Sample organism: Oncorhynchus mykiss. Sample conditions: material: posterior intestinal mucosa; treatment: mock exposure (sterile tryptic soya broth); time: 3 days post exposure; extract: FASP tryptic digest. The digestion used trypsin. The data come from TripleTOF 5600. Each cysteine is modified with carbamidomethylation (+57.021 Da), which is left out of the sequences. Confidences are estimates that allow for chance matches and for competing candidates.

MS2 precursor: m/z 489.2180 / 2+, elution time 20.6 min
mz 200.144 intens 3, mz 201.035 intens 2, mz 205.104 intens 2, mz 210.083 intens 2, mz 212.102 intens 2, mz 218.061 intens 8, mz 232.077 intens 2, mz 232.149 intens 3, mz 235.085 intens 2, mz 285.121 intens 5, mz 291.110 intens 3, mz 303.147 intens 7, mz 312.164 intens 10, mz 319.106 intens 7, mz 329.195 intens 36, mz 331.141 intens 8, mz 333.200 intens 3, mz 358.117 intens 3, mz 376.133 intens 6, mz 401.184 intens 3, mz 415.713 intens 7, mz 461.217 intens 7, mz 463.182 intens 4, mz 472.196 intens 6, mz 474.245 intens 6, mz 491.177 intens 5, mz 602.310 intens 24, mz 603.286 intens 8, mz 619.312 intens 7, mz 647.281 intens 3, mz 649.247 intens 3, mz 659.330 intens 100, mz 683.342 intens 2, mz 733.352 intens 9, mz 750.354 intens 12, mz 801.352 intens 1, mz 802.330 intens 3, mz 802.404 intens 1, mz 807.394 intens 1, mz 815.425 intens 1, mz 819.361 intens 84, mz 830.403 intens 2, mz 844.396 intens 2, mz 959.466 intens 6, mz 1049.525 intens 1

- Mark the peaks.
  internal CG 218.061; internal AC 232.077; a3 291.110; y3-NH3 312.164; b3 319.106; y3 329.195; b4-H2O 358.117; b4 376.133; y4-NH3 472.196; internal CGIC 491.177; y5 602.310; b6 649.247; y6 659.330; y7-NH3 802.330; y7 819.361

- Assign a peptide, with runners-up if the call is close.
  SACGICPGR
Chance of being right: 0.99